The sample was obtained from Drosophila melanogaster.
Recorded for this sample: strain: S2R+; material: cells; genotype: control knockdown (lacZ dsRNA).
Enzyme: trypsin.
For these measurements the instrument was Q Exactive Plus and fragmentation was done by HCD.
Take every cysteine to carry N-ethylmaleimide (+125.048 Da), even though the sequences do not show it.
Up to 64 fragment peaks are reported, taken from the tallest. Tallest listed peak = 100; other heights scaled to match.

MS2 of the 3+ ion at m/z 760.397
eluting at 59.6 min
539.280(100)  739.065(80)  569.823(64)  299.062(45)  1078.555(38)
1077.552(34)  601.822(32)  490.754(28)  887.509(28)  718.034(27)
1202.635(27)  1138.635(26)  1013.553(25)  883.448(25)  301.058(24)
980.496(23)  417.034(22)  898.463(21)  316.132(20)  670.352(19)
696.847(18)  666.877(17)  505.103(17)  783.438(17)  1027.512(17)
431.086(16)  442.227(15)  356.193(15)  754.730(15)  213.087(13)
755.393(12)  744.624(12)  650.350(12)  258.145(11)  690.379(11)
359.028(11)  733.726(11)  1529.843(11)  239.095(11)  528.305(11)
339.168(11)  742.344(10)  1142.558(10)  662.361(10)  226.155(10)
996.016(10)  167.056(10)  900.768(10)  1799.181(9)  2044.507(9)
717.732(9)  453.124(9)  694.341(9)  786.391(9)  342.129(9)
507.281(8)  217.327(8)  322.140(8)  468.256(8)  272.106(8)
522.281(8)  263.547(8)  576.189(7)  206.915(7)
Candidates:
#1 KPGGAGPPPKPAM(ox)PPPPAGAAM(ox)PR (90%)
Theoretical neutral mass: 2278.1715 Da; Bonds covered: 9 of 23; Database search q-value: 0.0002; From protein: Epidermal growth factor receptor pathway substrate clone 15, isoform A (Eps-15, Q9W111); Location: 216-239; Taxon: Drosophila melanogaster; Measured neutral mass: 2278.169 Da
Peak identities: y8 = 786.391, y9 = 883.448, y9++ = 442.227, y10 = 980.496, y10++ = 490.754, y11 = 1077.552, y11++ = 539.280, y14++ = 696.847, y22++ = 1027.512, b2 = 226.155, b6 = 468.256, b8 = 662.361, b10 = 887.509, b12++ = 528.305, b13 = 1202.635, b13++ = 601.822, b14++ = 650.350, y11-CH4SO = 1013.553, y11-CH4SO++ = 507.281, b13-CH4SO = 1138.635, prec-CH4SO+++ = 739.065, prec-NH3+++ = 754.730, PAM(ox) internal = 316.132, y11 13C = 1078.555